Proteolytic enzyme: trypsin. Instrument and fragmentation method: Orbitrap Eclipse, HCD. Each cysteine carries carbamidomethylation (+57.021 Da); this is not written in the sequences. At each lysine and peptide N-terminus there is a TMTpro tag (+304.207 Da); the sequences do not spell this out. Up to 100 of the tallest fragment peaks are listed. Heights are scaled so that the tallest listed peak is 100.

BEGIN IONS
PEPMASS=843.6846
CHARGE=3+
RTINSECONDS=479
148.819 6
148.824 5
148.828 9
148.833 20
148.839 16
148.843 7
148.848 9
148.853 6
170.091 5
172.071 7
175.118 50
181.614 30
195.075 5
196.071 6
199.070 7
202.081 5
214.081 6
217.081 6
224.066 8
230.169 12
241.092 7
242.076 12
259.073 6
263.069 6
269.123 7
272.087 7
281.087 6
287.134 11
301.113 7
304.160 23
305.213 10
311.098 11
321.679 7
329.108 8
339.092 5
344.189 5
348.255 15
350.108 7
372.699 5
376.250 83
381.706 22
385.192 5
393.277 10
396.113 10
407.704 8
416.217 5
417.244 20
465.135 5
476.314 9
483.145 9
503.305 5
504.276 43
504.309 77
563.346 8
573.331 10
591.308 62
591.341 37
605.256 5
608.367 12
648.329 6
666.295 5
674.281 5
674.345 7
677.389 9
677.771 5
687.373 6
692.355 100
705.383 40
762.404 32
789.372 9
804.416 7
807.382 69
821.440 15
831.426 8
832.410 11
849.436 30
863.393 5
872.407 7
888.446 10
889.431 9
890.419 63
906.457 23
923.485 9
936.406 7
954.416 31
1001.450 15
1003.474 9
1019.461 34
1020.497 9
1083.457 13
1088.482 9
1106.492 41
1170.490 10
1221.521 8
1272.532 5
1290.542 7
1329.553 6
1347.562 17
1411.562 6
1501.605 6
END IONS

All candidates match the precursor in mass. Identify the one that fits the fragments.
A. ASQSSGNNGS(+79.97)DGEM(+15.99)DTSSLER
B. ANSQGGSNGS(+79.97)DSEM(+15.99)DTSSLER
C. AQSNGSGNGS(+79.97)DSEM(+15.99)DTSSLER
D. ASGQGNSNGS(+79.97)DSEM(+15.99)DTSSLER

C. The b and y ion matches total 11 for A, 15 for B, 18 for C and 14 for D.

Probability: 85%
Other candidates: AQSNGSGNGSDS(+79.97)EM(+15.99)DTSSLER - 15%
Fragment annotation under the best match:
m/z 692.355: y6
m/z 376.250: b1
m/z 504.309: b2
m/z 807.382: y7
m/z 890.419: y8-CH4SO
m/z 591.308: y5
m/z 175.118: y1
m/z 504.276: y4
m/z 1106.492: y10-CH4SO
m/z 705.383: b4
m/z 591.341: b3
m/z 1019.461: y9-CH4SO
m/z 762.404: b5
m/z 954.416: y8
m/z 849.436: b6
m/z 304.160: y2
m/z 906.457: b7
m/z 417.244: y3
m/z 348.255: a1
m/z 821.440: a6
m/z 1083.457: y9
m/z 832.410: b6-NH3
m/z 287.134: y2-NH3
m/z 305.213: tag ion
m/z 573.331: b3-H2O
m/z 1170.490: y10
m/z 888.446: b7-H2O
m/z 789.372: y7-H2O
m/z 1020.497: b8
m/z 889.431: b7-NH3
m/z 677.389: a4
m/z 1003.474: b8-NH3
m/z 476.314: a2
m/z 831.426: b6-H2O
m/z 1221.521: y11-CH4SO
m/z 563.346: a3
m/z 674.345: y6-H2O
m/z 936.406: y8-H2O
m/z 172.071: int(NG)
m/z 199.070: int(SE-H2O)
m/z 217.081: int(SE)
m/z 687.373: b4-H2O
m/z 1411.562: y13-H3PO4
m/z 263.069: int(M(+15.99)D)
m/z 677.771: y12-H3PO4++
m/z 202.081: int(SN)